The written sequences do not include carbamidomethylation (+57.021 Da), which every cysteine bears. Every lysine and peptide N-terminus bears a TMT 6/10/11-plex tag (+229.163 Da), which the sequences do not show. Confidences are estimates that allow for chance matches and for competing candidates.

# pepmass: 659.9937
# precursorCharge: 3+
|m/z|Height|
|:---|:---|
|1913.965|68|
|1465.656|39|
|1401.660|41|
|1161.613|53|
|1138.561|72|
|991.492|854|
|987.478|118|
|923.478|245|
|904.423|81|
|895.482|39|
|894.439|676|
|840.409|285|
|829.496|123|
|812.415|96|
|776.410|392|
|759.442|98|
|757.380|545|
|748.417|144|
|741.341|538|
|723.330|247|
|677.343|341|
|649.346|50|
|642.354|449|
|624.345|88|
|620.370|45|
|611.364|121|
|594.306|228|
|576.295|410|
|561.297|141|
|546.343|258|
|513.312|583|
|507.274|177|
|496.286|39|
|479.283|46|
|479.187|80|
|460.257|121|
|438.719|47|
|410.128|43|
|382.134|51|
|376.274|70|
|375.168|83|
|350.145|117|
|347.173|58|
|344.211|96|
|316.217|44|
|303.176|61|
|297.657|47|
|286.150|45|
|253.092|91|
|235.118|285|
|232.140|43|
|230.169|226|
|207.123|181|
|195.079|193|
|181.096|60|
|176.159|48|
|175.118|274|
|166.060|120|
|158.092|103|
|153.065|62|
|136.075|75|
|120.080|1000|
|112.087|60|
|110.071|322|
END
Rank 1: NYSM[Oxidation]VFPHDEPLAGR
Confidence: near certain, 99%
Elemental formula: C85[13C]4H133N22[15N]O26S
Monoisotopic mass: 1976.9617 Da
Error: -1.2 ppm
Share of listed intensity explained: 82%
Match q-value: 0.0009
Taxon: Nematostella vectensis
Measured neutral mass: 1976.959 Da
Residues whose order the peaks leave open: P11-L12
Assignments: 175.118 is y1+, 232.140 is y2+, 303.176 is y3+, 513.312 is y5+, 642.354 is y6+, 757.380 is y7+, 894.439 is y8+, 991.492 is y9+, 1138.561 is y10+, 344.211 is b1+, 507.274 is b2+, 594.306 is b3+, 741.341 is b4+, 840.409 is b5+, 987.478 is b6+, 1465.656 is b10+, 158.092 is y1-NH3+, 286.150 is y3-NH3+, 496.286 is y5-NH3+, 624.345 is y6-H2O+, 438.719 is y8-H2O++, 576.295 is b3-H2O+, 677.343 is b4-CH4SO+, 723.330 is b4-H2O+, 776.410 is b5-CH4SO+, 923.478 is b6-CH4SO+, 1401.660 is b10-CH4SO+, 316.217 is a1+, 479.283 is a2+, 812.415 is a5+, 207.123 is PH-CO internal, 235.118 is PH internal, 253.092 is HD internal, 350.145 is PHD internal, 382.134 is HDE internal, 479.187 is PHDE internal, 110.071 is imm. H, 112.087 is imm. R-NH3, 120.080 is imm. F, 136.075 is imm. Y, 230.169 is tag ion

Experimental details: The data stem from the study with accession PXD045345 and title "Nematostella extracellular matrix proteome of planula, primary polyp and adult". Organism(s): Nematostella vectensis. Sample details: material: decellularized mesoglea (extracellular matrix). The digest was prepared with trypsin. Instrument: Q Exactive.